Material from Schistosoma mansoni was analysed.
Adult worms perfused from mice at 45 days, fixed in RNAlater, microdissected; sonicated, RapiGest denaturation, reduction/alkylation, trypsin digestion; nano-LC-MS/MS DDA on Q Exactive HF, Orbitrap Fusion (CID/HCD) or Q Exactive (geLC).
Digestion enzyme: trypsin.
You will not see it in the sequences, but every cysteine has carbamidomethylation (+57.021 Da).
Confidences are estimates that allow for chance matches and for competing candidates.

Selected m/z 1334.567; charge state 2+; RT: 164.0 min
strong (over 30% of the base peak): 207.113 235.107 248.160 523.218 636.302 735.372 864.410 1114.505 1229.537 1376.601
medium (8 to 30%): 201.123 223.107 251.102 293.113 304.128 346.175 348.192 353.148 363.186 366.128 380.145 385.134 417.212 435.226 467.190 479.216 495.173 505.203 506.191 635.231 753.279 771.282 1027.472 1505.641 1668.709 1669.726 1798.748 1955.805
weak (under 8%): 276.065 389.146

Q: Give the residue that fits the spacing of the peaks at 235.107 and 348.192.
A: That is a gap of 113.085, so it matches leucine or isoleucine (L/I) (residue mass 113.084).

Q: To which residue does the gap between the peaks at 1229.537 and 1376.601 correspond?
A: The two peaks differ by 147.064; this matches phenylalanine (F), residue mass 147.068.

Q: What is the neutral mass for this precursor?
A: The expression (m/z − 1.00728) × 2 evaluates to 2667.119 Da.

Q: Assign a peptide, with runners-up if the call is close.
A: AYISYDGTEYEFDSYEVLCDTK 99%

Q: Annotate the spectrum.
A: internal IS (201.12), a2 (207.11), internal SY-CO (223.11), b2 (235.11), y2 (248.16), internal SY (251.10), internal CD (276.07), internal EY (293.11), b3 (348.19), y3 (363.19), internal SYD (366.13), internal SYE (380.15), internal LCD (389.15), b4-H2O (417.21), b4 (435.23), internal ISYD (479.22), internal DSYE (495.17), y4-H2O (505.20), y4-NH3 (506.19), y4 (523.22), y5 (636.30), y6 (735.37), y7 (864.41), y8 (1027.47), y9 (1114.51), y10 (1229.54), y11 (1376.60), y12 (1505.64), y13 (1668.71), y13 isotope (1669.73), y16 (1955.81)